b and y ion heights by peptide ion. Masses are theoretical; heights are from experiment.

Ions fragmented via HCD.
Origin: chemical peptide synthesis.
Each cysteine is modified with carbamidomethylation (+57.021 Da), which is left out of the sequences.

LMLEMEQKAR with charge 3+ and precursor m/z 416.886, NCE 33
175.119  0.260 y1
245.132  0.348 b2
246.156  0.217 y2
251.658  0.020 y4^2
316.180  0.024 y5^2
358.216  0.008 b3
374.251  0.233 y3
381.700  0.389 y6^2
446.221  0.224 y7^2
502.310  0.473 y4
502.763  0.362 y8^2
568.284  0.103 y9^2
631.352  0.601 y5
762.393  1.000 y6
875.400  0.033 b7
891.435  0.680 y7
1004.519  0.096 y8

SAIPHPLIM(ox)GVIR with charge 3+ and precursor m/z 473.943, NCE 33
159.076  0.279 b2
175.119  0.082 y1
272.160  0.042 b3
288.203  0.039 y2
296.168  0.009 y5^2
352.710  0.015 y6^2
358.708  0.006 b7^2
387.271  0.018 y3
444.293  0.175 y4
457.778  0.252 y8^2
506.272  0.016 b5
526.308  0.234 y9^2
574.834  0.172 y10^2
591.328  0.118 y5
631.376  0.061 y11^2
666.895  0.013 y12^2
704.412  0.086 y6
716.409  0.021 b7
817.496  0.063 y7
829.493  0.013 b8
914.549  1.000 y8
1051.608  0.044 y9
1148.661  0.007 y10

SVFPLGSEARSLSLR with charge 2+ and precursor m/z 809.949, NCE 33
175.119  1.000 y1
187.108  0.388 b2
334.176  0.140 b3
375.235  0.787 y3
401.748  0.165 y7^2
431.229  0.113 b4
575.351  0.163 y5
643.365  0.708 y12^2
716.899  0.405 y13^2
766.433  0.071 y14^2
1018.564  0.093 y9
1044.547  0.098 b10
1075.585  0.079 y10
1285.722  0.166 y12
1444.779  0.184 b14

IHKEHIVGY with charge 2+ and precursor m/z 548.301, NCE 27
182.081  0.141 y1
239.103  0.244 y2
251.150  0.556 b2
323.177  0.048 b5^2
338.171  0.181 y3
379.245  0.029 b3
379.719  0.193 b6^2
429.253  1.000 b7^2
451.255  0.029 y4
457.764  0.277 b8^2
491.759  0.975 y8^2
508.288  0.124 b4
588.314  0.043 y5
645.347  0.109 b5
717.357  0.046 y6
758.431  0.189 b6
845.452  0.457 y7
857.499  0.073 b7
914.521  0.018 b8

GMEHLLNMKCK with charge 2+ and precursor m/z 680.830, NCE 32
147.113  0.079 y1
189.069  0.013 b2
307.143  0.174 y2
435.238  0.030 y3
455.171  0.073 b4
522.278  0.099 y8^2
566.279  0.092 y4
586.799  0.048 y9^2
607.778  0.013 b10^2
680.322  1.000 y5
681.339  0.690 b6
793.406  0.092 y6
795.382  0.047 b7
906.490  0.089 y7
926.422  0.060 b8
1043.549  0.033 y8
1054.517  0.013 b9
1172.591  0.018 y9

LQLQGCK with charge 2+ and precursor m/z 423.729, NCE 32
147.113  0.346 y1
242.150  0.363 b2
307.143  1.000 y2
364.165  0.280 y3
492.223  0.142 y4
605.308  0.613 y5
733.366  0.131 y6

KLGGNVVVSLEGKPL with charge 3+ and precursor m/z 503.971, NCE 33
132.102  0.048 y1
229.155  0.632 y2
235.640  0.004 b5^2
242.186  0.017 b2
272.160  0.008 y5^2
285.174  0.060 b6^2
299.208  0.008 b3
328.703  0.067 y6^2
334.708  0.107 b7^2
356.229  0.015 b4
357.250  0.054 y3
372.219  0.019 y7^2
384.242  0.012 b8^2
414.271  0.234 y4
421.753  0.010 y8^2
427.758  0.032 b9^2
470.272  0.207 b5
543.314  0.265 y5
569.341  1.000 b6
577.332  0.002 b12^2
606.353  0.003 y12^2
656.398  0.092 y6
668.409  0.437 b7
743.430  0.174 y7
767.477  0.098 b8
842.498  0.096 y8
854.509  0.056 b9
941.567  0.004 y9
967.594  0.013 b10
1096.636  0.005 b11
1153.658  0.002 b12

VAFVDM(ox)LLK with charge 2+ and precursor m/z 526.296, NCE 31
147.113  0.206 y1
171.113  0.612 b2
260.197  0.131 y2
318.181  0.225 b3
373.281  0.095 y3
441.244  0.205 y7^2
520.316  0.176 y4
635.343  0.828 y5
734.412  0.708 y6
881.480  1.000 y7
952.517  0.454 y8

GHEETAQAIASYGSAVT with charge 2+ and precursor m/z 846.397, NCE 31
120.066  0.087 y1
195.088  0.149 b2
219.134  0.315 y2
324.130  0.133 b3
412.680  0.351 b8^2
453.173  0.157 b4
469.222  0.310 b9^2
504.741  0.292 b10^2
548.257  0.184 b11^2
554.221  0.141 b5
625.258  0.176 b6
658.299  0.147 b13^2
684.320  0.065 y7
737.334  0.078 b15^2
753.316  0.416 b7
755.357  0.072 y8
824.353  1.000 b8
937.437  0.978 b9
1008.474  0.626 b10
1095.506  0.383 b11
1258.570  0.097 b12
1473.661  0.114 b15